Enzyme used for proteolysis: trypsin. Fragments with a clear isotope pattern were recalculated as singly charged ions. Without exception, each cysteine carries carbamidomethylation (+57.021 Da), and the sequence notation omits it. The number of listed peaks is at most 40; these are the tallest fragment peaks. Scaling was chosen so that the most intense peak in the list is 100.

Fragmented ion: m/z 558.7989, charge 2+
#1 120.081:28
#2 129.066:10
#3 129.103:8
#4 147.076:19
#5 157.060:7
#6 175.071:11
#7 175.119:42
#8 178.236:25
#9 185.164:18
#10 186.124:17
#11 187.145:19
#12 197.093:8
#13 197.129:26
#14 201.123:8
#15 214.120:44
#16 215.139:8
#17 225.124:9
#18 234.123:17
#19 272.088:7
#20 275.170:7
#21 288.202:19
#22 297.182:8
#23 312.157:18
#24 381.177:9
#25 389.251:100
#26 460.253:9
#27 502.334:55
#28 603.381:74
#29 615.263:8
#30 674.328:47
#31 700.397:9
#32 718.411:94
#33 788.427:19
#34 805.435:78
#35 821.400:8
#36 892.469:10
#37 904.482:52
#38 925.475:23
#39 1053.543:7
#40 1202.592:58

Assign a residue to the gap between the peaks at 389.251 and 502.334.
Difference 113.083, in line with leucine or isoleucine (L/I) (residue mass 113.084).

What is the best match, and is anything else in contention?
1. [-17.0265]-QLSSDTITLR: 99%

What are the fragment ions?
147.076 (internal SS-CO) | 157.060 (internal SS-H2O) | 175.071 (internal SS) | 175.119 (y1) | 187.145 (internal TI-CO) | 197.129 (a2) | 201.123 (internal LS) | 215.139 (internal TI) | 225.124 (b2) | 288.202 (y2) | 312.157 (b3) | 381.177 (b4-H2O) | 389.251 (y3) | 502.334 (y4) | 603.381 (y5) | 615.263 (b6) | 700.397 (y6-H2O) | 718.411 (y6) | 788.427 (y7-NH3) | 805.435 (y7) | 892.469 (y8)

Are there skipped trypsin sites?
No site was missed.

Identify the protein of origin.
Patronin-like isoform X1 (LOC118273629, A0A9R0DSF2, Spodoptera frugiperda), residues 556 to 565 (other genes whose proteins hold it: 2).

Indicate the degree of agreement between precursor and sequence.
The calculated m/z is 558.7984, so the error is +0.9 ppm.